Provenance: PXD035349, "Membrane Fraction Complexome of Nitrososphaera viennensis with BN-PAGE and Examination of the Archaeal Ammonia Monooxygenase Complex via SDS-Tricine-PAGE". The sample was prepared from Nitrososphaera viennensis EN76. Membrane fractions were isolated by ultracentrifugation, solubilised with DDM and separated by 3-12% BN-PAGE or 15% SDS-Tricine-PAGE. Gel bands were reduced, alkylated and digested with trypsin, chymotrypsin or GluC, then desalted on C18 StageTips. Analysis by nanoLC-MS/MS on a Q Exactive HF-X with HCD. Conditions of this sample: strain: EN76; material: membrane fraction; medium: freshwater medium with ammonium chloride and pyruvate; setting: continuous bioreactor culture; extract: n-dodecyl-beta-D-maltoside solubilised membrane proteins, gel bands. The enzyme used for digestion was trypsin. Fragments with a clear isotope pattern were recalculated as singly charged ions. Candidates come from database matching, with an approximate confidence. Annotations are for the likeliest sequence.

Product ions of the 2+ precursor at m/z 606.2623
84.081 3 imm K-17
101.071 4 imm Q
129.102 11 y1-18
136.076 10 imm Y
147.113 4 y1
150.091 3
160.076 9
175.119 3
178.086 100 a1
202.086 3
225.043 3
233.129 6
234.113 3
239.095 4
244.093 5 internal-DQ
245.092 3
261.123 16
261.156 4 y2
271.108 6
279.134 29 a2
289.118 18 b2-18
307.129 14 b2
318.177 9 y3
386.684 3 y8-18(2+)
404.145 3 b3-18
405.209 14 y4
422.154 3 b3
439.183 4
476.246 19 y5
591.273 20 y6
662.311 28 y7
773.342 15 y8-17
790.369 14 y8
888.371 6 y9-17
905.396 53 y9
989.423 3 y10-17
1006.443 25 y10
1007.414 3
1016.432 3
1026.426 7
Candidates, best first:
- [Acetyl]-YTDQADASGNK - 70%
- none of these - 30%
Precursor neutral mass: 1210.510 Da